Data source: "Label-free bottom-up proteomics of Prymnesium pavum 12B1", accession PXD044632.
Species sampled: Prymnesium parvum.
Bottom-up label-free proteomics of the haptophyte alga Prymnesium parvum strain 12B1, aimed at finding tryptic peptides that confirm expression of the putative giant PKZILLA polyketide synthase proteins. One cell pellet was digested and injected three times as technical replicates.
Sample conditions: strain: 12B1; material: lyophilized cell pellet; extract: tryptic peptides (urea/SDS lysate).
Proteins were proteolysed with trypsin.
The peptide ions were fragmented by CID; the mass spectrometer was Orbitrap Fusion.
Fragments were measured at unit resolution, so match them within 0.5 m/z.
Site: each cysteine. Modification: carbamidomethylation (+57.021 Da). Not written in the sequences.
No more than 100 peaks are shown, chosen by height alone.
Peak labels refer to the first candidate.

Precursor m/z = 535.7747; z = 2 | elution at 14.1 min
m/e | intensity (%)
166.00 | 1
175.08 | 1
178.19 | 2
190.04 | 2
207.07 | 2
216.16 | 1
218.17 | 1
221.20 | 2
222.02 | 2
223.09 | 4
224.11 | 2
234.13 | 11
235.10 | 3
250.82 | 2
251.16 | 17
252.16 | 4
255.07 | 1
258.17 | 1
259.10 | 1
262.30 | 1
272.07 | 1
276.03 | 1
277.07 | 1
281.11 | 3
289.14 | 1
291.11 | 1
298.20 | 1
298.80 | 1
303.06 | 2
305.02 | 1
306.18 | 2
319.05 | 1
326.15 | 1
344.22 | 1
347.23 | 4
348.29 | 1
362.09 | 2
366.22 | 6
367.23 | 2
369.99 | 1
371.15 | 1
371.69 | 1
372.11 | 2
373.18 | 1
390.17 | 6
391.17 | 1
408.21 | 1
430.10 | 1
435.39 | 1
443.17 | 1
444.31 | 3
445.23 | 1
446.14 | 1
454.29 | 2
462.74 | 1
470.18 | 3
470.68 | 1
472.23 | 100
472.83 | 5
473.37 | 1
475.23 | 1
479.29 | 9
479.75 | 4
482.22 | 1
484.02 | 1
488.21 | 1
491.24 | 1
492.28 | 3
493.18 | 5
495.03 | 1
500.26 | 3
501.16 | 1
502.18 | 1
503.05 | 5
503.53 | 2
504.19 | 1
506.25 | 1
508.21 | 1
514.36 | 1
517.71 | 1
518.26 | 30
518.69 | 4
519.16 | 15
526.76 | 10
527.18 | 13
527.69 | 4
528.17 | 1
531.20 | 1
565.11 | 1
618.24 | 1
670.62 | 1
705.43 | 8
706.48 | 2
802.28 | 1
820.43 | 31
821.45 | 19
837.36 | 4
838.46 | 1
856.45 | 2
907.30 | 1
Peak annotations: 223.09 is a2; 234.13 is y2; 251.16 is b2; 347.23 is y3; 366.22 is b3; 367.23 is b3 M+1; 444.31 is y4; 479.29 is y9^2+; 526.76 is precursor-18^2+; 705.43 is y7; 706.48 is y7 M+1; 820.43 is y8; 821.45 is y8 M+1; 837.36 is b8; 838.46 is b8 M+1
Best match: LHDSSSPISK
Assignment confidence: confident, 99%
Modifications: none | Chemical formula: C45H75N13O17 | Theoretical neutral mass: 1069.5404 Da | Intensity explained: 30% | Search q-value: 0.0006 | Source protein: MIR domain-containing protein (AB1Y20_000761, A0AB34K5R9) | Protein's organism: Prymnesium parvum | Precursor neutral mass: 1069.535 Da | Residues whose order the peaks leave open: S9-K10